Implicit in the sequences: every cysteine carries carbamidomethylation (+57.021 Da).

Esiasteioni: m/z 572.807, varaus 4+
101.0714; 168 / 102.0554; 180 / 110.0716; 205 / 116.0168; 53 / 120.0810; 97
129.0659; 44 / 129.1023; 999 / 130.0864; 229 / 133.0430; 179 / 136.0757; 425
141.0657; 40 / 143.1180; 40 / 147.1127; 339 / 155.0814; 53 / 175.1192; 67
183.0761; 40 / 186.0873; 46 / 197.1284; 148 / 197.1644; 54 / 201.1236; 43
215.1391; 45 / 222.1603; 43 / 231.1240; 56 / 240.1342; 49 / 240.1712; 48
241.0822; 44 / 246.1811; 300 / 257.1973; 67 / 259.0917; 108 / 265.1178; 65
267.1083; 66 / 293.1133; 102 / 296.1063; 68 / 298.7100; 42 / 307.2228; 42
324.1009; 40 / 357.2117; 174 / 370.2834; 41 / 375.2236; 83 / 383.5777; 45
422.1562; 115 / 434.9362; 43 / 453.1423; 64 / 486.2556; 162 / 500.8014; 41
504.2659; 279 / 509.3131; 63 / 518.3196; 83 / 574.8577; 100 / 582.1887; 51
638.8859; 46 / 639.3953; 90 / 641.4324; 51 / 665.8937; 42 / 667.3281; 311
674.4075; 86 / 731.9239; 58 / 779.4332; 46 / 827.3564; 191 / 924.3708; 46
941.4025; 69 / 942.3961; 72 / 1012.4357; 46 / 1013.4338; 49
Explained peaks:
y1 +K	147.1127
y2 +V	246.1811
y3 +E	375.2236
y4 +E	504.2659
y5 +Y	667.3281
y6 +C	827.3564
y7 +N	941.4025
y8 +A	1012.4357
b2 +KK	257.1973
b2^2+	129.1023
b3 +L	370.2834
b6 +TGI	641.4324
b9^2+ +KHE	518.3196
b10^2+ +L	574.8577
b10^3+	383.5777
b11^2+ +Q	638.8859
b12^2+ +A	674.4075
y1-NH3	130.0864
y3-H2O	357.2117
y4-H2O	486.2556
y7-NH3	924.3708
b2-NH3	240.1712
b9-H2O^2+	509.3131
b12-NH3^2+	665.8937
int(AN)	186.0873
int(LT-H2O)	197.1284
int(LT)	215.1391
int(EE-H2O)	241.0822
int(EE)	259.0917
int(YE-CO)	265.1178
int(HE)	267.1083
int(YE)	293.1133
int(CY-CO)	296.1063
int(CY)	324.1009
int(YEE)	422.1562
int(CYE)	453.1423
int(CYEE)	582.1887
imm. Q	101.0714
imm. E	102.0554
imm. H	110.0716
imm. C(cam)	133.0430
imm. Y	136.0757
y8 13C	1013.4338
Peptide call: KKLTGIKHELQANCYEEVK
Confidence in the match: near certain
Modified residues: only the fixed ones
Molecular formula: C100H166N28O31S
Intensity explained: 84%
From protein: Cofilin-1 (CFL1, P23528)
Residues: 126-144
Taxon: Homo sapiens
Neutral mass: 2287.199 Da

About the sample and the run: Biological source: Homo sapiens. Peptides were generated by digestion with trypsin. These are HCD spectra.